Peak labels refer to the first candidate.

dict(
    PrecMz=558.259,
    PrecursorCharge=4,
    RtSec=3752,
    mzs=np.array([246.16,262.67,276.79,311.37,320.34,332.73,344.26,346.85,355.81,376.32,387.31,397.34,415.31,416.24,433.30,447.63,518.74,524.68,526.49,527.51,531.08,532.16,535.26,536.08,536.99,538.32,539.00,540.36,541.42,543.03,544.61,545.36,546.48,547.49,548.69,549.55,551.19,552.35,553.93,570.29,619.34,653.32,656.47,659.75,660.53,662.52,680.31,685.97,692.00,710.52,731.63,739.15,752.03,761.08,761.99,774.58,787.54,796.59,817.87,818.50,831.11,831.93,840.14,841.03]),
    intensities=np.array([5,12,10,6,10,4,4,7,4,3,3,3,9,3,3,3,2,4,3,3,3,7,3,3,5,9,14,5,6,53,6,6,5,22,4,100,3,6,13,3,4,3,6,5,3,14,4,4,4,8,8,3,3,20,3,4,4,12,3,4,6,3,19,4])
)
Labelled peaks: 246.16 is y2, 276.79 is b3^2+, 320.34 is b4^2+, 344.26 is b1, 387.31 is a2, 415.31 is b2, 416.24 is b2 isotope, 549.55 is b8^2+, 552.35 is b3, 553.93 is parent-H2O^4+, 761.08 is y14^2+, 796.59 is y15^2+, 840.14 is y16^2+
Candidate peptides:
- (+229.16)-NAHSATTWSGQYVGGAEAR with a calcium ion in place of two protons (+37.947 Da); the site is not settled [0.90]
Protein match: Streptavidin (P22629); Taxon: Streptomyces avidinii

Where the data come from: organism=Mus musculus. Proteins were proteolysed with trypsin. Fragmented using CID. Expect fragment mass errors of up to 0.5 m/z.